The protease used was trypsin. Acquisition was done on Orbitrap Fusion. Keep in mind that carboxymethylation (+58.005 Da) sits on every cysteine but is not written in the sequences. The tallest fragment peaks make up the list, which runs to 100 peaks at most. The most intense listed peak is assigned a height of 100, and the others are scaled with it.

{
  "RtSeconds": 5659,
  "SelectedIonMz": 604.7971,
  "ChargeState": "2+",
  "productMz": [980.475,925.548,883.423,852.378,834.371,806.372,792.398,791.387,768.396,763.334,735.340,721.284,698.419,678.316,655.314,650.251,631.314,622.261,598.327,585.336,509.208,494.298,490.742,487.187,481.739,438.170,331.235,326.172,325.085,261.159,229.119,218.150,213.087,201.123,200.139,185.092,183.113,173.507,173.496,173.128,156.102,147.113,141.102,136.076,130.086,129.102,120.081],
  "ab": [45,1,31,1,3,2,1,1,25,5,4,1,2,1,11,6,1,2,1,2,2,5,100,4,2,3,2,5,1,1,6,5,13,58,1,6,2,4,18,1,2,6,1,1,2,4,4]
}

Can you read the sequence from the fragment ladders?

The uncharged mass of the precursor at m/z 604.7971 (2+) is 1207.580 Da.

The y series goes from the C-terminus, and its starting value is water plus a proton (19.018):
y1 147.113: +128.095 = K
y2 218.150: +71.037 = A
y3 331.235: +113.085 = L/I
y4 494.298: +163.063 = Y
y5 655.314: +161.016 = C(+58.01)
y6 768.396: +113.082 = L/I
y7 883.423: +115.027 = D
y8 980.475: +97.052 = P
Delta (MH+ - last y): 228.11 = a mass that would fit D + L/I, or E + V, or M + P

With a proton (1.007) as the starting point, the b ladder from the N-terminus reads:
b2 229.119: +228.112 = a mass that would fit D + L/I, or E + V, or M + P
b3 326.172: +97.053 = P

The steps fix [228.112]PDLCYLAK, where a mass stands for residues that they leave open. Read L as L or I.

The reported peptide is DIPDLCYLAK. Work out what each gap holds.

- DI: calculated 228.111, observed 228.112
Whole peptide: calculated 1207.579 Da, measured 1207.580.

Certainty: very strong, 99%
Identified fragments: 490.742: y8²⁺, 201.123: a2, 980.475: y8, 883.423: y7, 768.396: y6, 213.087: int PD, 655.314: y5, 185.092: int PD-CO, 650.251: int PDLCY, 147.113: y1, 229.119: b2, 763.334: int PDLCYL, 326.172: b3, 218.150: y2, 494.298: y4, 129.102: y1-H2O, 487.187: int PDLC, 438.170: int LCY, 481.739: y8-H2O²⁺, 130.086: y1-NH3, 331.235: y3, 509.208: int CYLA, 325.085: int CY, 136.076: Y immonium, 200.139: y2-H2O